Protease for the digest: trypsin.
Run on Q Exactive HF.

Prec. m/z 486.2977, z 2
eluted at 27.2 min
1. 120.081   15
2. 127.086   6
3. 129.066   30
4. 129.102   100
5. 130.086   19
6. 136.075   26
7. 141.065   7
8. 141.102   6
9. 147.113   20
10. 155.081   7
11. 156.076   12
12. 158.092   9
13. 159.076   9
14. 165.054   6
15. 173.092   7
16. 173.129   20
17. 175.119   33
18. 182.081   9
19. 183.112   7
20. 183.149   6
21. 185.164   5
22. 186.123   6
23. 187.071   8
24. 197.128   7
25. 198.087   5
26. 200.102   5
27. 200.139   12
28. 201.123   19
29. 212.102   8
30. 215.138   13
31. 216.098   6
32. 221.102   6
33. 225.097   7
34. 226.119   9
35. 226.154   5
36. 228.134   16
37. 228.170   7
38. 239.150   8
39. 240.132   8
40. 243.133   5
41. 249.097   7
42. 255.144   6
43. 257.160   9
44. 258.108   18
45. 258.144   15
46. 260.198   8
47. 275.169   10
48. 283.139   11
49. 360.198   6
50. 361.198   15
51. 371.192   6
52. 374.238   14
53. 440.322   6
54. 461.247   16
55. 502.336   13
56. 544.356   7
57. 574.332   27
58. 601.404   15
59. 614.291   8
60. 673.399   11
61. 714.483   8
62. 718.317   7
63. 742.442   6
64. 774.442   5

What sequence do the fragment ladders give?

For precursor m/z 486.2977 and charge 2+: neutral mass 970.581 Da.

Take water plus a proton (19.018) as the start and read the y series from the C-terminus:
y1 147.113: +128.095 = K
y2 275.169: +128.056 = Q
y3 374.238: +99.069 = V
y4 502.336: +128.098 = K
y5 601.404: +99.068 = V
y6 714.483: +113.079 = L/I
The whole peptide (MH+) lies 257.11 above the last y ion, matching possibly A + W, or E + Q (order not shown)

From the N-terminus, the b series, with one proton (1.007) as its origin:
b ion 129.066: +128.059 = possibly Q, or A + G (order not shown)
b ion 258.108: +129.042 = E
b ion 371.192: +113.084 = L/I

Putting the steps together: (128.059 Da)ELVKVQK. This is not a full sequence. Mass does not tell L from I, so L stands for either.

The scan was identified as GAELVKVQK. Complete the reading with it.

128.059: GA, 128.059 by calculation
Peptide mass: 970.581 Da (calculated).

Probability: 99%
Annotation: 129.102 y1-H2O | 129.066 b2 | 147.113 y1 | 130.086 y1-NH3 | 258.108 b3 | 601.404 y5 | 258.144 y2-NH3 | 374.238 y3 | 502.336 y4 | 275.169 y2 | 257.160 y2-H2O | 714.483 y6 | 371.192 b4 | 440.322 int. LVKV